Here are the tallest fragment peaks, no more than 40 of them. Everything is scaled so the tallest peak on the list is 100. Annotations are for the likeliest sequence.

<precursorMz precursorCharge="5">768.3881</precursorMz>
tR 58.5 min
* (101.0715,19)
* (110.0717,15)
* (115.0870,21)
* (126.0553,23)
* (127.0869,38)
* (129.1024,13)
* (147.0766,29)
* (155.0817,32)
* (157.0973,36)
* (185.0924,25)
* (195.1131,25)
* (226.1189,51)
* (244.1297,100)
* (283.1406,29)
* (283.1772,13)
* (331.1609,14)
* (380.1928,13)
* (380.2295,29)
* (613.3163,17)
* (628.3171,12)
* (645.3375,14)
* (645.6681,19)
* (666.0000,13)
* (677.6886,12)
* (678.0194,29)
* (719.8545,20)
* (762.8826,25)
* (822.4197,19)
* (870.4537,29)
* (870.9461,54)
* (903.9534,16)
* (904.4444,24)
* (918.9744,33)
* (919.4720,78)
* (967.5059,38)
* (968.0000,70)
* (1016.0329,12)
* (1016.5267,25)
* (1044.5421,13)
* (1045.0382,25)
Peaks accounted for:
147.08,y1+
244.13,y2+
628.32,y6+
822.42,y16++
870.95,y17++
919.47,y18++
968.00,y19++
645.67,y19+++
1016.53,y20++
678.02,y20+++
1045.04,y21++
185.09,b2+
613.32,b13++
762.88,b16++
903.95,b19++
226.12,y2-H2O+
157.10,a2+
127.09,int(PG-CO)
155.08,int(PG)
195.11,int(PP)
283.14,int(PQG)
283.18,int(PGK)
380.19,int(PQGP)
380.23,int(PPGK)
101.07,immonium Q
Proposed sequence: SPPGKPQGPPPQGGNQPQGPPPPPGKPQ(deam)GPPQQGGNRPQ (speculative, 35%); or SPPGKPQGPPPQGGNQPQGPPPPPGKPQGPPQQ(deam)GGNRPQ (speculative, 30%); or SPPGKPQGPPPQGGNQPQGPPPPPGKPQGPPQ(deam)QGGNRPQ (speculative, 20%)
The peaks do not settle the modification site.
Protein: Basic salivary proline-rich protein 1 (PRB1, P04280)
Position in protein: 214-252
Neutral mass: 3836.904 Da

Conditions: Sample origin: Homo sapiens. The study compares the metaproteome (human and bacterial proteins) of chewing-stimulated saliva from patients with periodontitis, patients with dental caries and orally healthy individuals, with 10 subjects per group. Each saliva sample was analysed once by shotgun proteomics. Conditions of this sample: material: stimulated saliva; extract: LysC and trypsin digest; method: nano-LC C18 reversed phase, Q Exactive HF, top12 DDA HCD. Ions fragmented via HCD.